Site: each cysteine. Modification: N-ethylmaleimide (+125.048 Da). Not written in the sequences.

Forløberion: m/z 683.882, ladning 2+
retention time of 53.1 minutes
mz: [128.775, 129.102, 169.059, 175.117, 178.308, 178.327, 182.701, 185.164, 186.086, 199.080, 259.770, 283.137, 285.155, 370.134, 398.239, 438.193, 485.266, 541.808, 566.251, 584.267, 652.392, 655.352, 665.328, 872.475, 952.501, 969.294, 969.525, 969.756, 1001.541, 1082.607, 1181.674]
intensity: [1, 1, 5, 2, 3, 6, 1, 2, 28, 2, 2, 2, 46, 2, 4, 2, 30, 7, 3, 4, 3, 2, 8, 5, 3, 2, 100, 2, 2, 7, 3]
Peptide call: GQVIPGYGHAVLR
Assignment confidence: 99%
Elemental formula: C62H99N19O16
Explained intensity: 84%
Bonds covered: 6 of 12
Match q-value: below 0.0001
Observed mass: 1365.749 Da
Specificity: one end was not made by the enzyme
Fragment annotation: 169.059 (b2-NH3); 175.117 (y1); 186.086 (b2); 285.155 (b3); 398.239 (b4); 485.266 (y9 2+); 541.808 (y10 2+); 652.392 (y6); 872.475 (y8); 952.501 (y9-NH3); 969.525 (y9); 1082.607 (y10); 1181.674 (y11)

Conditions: Species in the dataset: Yarrowia lipolytica and Rhodotorula toruloides. Experimental condition: strain: IFO0880; material: cells; method: label-free data-dependent acquisition, Orbitrap Fusion Lumos. The sample was digested using trypsin. Fragmented using HCD.